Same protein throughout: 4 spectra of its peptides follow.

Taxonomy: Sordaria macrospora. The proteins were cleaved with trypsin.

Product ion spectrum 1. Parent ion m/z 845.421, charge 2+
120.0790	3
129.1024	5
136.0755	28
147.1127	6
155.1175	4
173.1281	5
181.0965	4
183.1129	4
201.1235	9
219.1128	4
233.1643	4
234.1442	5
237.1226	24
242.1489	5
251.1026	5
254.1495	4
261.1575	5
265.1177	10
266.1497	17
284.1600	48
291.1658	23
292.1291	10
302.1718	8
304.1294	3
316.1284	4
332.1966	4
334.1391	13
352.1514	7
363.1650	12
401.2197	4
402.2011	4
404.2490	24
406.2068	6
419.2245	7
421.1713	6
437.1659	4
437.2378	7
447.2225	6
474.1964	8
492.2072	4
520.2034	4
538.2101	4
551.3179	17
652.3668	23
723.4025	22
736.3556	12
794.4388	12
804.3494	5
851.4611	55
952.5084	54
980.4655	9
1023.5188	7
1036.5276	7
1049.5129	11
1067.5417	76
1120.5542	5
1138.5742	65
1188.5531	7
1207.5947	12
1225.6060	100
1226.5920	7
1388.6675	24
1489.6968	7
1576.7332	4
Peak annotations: y1 +K 147.1127 | y2 +S 234.1442 | y3 +G 291.1658 | y4 +L 404.2490 | y5 +F 551.3179 | y6 +T 652.3668 | y7 +A 723.4025 | y8 +A 794.4388 | y9 +G 851.4611 | y10 +T 952.5084 | y11 +D 1067.5417 | y12 +A 1138.5742 | y13 +S 1225.6060 | y14 +Y 1388.6675 | y16 +ST 1576.7332 | b2 +LS 201.1235 | b3 +T 302.1718 | y1-H2O 129.1024 | y12-H2O 1120.5542 | y13-H2O 1207.5947 | y15-H2O^2+ 736.3556 | b2-H2O 183.1129 | b3-H2O 284.1600 | b4-H2O 447.2225 | a2 173.1281 | internal-FL-CO 233.1643 | internal-TY-CO 237.1226 | internal-YS 251.1026 | internal-FL 261.1575 | internal-TY 265.1177 | internal-STY-H2O 334.1391 | internal-STY 352.1514 | internal-YSAD 437.1659 | imm F 120.0790 | imm Y 136.0755
Ranking:
1) LSTYSADTGAATFLGSK (very high, 99%)

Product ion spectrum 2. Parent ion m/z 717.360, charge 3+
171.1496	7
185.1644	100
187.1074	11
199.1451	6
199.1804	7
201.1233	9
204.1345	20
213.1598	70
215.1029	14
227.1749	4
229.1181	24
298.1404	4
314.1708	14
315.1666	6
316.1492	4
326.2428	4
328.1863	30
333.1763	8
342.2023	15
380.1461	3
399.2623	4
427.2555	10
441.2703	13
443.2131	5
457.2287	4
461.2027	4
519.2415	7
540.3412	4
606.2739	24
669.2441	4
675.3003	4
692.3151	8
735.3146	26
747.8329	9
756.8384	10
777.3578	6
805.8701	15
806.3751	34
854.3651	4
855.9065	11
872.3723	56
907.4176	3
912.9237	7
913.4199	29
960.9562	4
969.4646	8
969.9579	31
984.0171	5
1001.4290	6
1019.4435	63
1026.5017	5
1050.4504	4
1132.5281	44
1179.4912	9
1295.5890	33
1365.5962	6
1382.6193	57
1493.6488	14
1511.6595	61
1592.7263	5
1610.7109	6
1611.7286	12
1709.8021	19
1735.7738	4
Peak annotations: y2 +GK 204.1345 | y3 +E 333.1763 | y5 +GE 519.2415 | y6 +S 606.2739 | y7 +E 735.3146 | y8 +H 872.3723 | y9 +F 1019.4435 | y10 +L 1132.5281 | y11 +Y 1295.5890 | y12 +S 1382.6193 | y13 +E 1511.6595 | y14^2+ +V 805.8701 | y15 +V 1709.8021 | y16^2+ +D 912.9237 | y17^2+ +L 969.4646 | b2 +VL 213.1598 | b3 +L 326.2428 | b4 +D 441.2703 | b5 +V 540.3412 | y2-NH3 187.1074 | y3-H2O 315.1666 | y3-NH3 316.1492 | y8-H2O 854.3651 | y9-H2O 1001.4290 | y12-NH3 1365.5962 | y13-H2O 1493.6488 | y14-H2O 1592.7263 | a2 185.1644 | internal-VV-CO 171.1496 | internal-VV 199.1451 | internal-LL-CO 199.1804 | internal-LD-CO 201.1233 | internal-DV 215.1029 | internal-LL 227.1749 | internal-LD 229.1181 | internal-DVV 314.1708 | internal-LDV 328.1863 | internal-LLD 342.2023 | internal-ESY 380.1461 | internal-LDVV 427.2555 | internal-DVVE 443.2131
Ranking:
1) VLLDVVESYLFHESGEEGK (very high, 99%)

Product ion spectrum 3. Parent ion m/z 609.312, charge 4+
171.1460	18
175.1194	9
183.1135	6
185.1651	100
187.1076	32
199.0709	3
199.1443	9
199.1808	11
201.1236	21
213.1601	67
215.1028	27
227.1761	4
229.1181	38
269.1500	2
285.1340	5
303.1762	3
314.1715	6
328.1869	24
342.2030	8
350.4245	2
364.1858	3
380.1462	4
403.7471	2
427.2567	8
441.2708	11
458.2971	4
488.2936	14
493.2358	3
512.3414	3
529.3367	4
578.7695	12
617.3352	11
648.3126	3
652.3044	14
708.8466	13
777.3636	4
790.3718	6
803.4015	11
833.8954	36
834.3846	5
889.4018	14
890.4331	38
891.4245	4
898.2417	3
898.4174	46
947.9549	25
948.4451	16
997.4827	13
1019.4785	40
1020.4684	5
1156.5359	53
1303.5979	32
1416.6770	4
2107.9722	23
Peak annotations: y1 +R 175.1194 | y2 +Q 303.1762 | y4 +GK 488.2936 | y5 +E 617.3352 | y7 +GE 803.4015 | y8 +S 890.4331 | y9 +E 1019.4785 | y10 +H 1156.5359 | y10^2+ 578.7695 | y11 +F 1303.5979 | y11^2+ 652.3044 | y12 +L 1416.6770 | y12^2+ 708.8466 | y13^2+ +Y 790.3718 | y14^2+ +S 833.8954 | y15^2+ +E 898.4174 | y16^2+ +V 947.9549 | y17^2+ +V 997.4827 | b2 +VL 213.1601 | b4 +LD 441.2708 | y15-H2O^2+ 889.4018 | a2 185.1651 | internal-DV-CO 187.1076 | internal-VV 199.1443 | internal-LL-CO 199.1808 | internal-LD-CO 201.1236 | internal-DV 215.1028 | internal-LL 227.1761 | internal-LD 229.1181 | internal-FH 285.1340 | internal-DVV 314.1715 | internal-LDV 328.1869 | internal-LLD 342.2030 | internal-SYL 364.1858 | internal-ESY 380.1462 | internal-LDVV 427.2567
Ranking:
1) VLLDVVESYLFHESGEEGKQR (very high, 99%)

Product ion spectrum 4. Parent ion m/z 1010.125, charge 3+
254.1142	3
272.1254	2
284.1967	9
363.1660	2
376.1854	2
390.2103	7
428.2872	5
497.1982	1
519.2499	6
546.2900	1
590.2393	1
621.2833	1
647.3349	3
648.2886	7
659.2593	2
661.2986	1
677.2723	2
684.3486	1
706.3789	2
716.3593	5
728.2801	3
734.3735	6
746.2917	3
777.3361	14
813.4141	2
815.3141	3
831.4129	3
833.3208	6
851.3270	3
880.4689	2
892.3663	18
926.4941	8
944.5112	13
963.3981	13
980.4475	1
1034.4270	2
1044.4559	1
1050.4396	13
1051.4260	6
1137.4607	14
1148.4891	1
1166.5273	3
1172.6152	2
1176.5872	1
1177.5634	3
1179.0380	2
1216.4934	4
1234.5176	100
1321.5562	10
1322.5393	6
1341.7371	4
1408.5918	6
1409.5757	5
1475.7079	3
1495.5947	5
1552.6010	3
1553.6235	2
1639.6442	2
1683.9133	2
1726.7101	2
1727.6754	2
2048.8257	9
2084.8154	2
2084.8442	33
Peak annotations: y3 +SQR 390.2103 | y4 +E 519.2499 | y5 +E 648.2886 | y6 +E 777.3361 | y7 +D 892.3663 | y8 +A 963.3981 | y9 +S 1050.4396 | y10 +S 1137.4607 | y11 +P 1234.5176 | y12 +S 1321.5562 | y13 +S 1408.5918 | y14 +S 1495.5947 | y16 +SG 1639.6442 | y17 +S 1726.7101 | y21 2084.8442 | b3 +GIL 284.1967 | b5 +FD 546.2900 | b6 +T 647.3349 | b7 +S 734.3735 | b8 +P 831.4129 | b9 +I 944.5112 | y11-H2O 1216.4934 | y21-NH3^2+ 1034.4270 | b7-H2O 716.3593 | b8-H2O 813.4141 | b9-H2O 926.4941 | a7 706.3789 | internal-PSS-H2O 254.1142 | internal-PSS 272.1254 | internal-LFD 376.1854
Ranking:
1) GILFDTSPIPSSSSSGSSSPSSADEEESQR (very high, 99%)

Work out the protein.
Uncharacterized protein (SMACR_04028, A0A8S8ZPA9).

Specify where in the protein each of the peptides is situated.
VLLDVVESYLFHESGEEGK (139-157), VLLDVVESYLFHESGEEGKQR (139-159), LSTYSADTGAATFLGSK (212-228), GILFDTSPIPSSSSSGSSSPSSADEEESQR (245-274).

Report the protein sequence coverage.
The peptides include 68 of the 370 residues of the protein (18%).